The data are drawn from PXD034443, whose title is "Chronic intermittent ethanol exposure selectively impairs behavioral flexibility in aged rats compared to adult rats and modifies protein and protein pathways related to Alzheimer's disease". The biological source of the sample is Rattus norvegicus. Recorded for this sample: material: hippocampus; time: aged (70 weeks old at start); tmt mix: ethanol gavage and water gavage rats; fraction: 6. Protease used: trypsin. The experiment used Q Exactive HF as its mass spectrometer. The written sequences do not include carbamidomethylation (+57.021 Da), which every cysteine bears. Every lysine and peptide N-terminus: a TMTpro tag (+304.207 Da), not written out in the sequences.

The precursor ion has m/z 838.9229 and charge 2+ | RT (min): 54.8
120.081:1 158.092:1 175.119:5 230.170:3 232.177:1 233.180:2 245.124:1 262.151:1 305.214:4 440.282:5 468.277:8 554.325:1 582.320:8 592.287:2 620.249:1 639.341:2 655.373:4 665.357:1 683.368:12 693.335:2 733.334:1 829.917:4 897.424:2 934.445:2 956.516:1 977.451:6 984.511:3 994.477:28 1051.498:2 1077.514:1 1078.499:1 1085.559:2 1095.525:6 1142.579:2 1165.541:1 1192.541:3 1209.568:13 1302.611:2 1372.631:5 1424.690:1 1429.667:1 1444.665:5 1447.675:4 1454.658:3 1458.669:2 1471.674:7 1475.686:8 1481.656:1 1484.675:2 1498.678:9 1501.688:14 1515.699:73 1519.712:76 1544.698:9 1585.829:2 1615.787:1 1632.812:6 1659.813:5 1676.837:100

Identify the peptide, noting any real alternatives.
YNTPGFTGCLSR, 99%

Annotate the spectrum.
F immonium	120.081
y1-NH3	158.092
y1	175.119
y2-NH3	245.124
y2	262.151
intact tag	305.214
a1	440.282
b1	468.277
a2	554.325
b2	582.320
y5	592.287
internal PGFTGC	620.249
a3	655.373
b3-H2O	665.357
b3	683.368
y6	693.335
p-H2O++	829.917
y8	897.424
a6	956.516
y9-NH3	977.451
b6	984.511
y9	994.477
y10-H2O	1077.514
y10-NH3	1078.499
b7	1085.559
y10	1095.525
b8	1142.579
y11-NH3	1192.541
y11	1209.568
b9	1302.611
p	1676.837